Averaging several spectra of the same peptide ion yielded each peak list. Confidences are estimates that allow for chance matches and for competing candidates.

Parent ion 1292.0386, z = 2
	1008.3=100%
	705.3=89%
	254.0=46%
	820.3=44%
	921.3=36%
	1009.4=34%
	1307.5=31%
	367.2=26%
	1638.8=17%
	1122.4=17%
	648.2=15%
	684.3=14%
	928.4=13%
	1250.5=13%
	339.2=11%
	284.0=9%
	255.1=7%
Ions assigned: y5 = 648.2, y6 +G = 705.3, y7 +D = 820.3, y8 +T = 921.3, y9 +S = 1008.3, y11 +EI = 1250.5, y12 +G = 1307.5, y15 +SEN(deam) = 1638.8, b7-H2O = 684.3, b9-NH3 = 928.4, y9 iso1 = 1009.4
Possible peptides:
- DTPSSITNESEN(deam)GEISTDGQDEEK, 85%
Mods: deamidation on N12
Molecular formula: C101H159N27O52
Theoretical neutral mass: 2582.0627 Da
Bonds covered: 8 of 23
Residues the ladder does not order: D1-E9, S10-N12, E14-I15, Q20-K24

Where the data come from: Sample source (organism): Zea mays. Peptide fragmentation: HCD. Fragment tolerance: 0.5 m/z.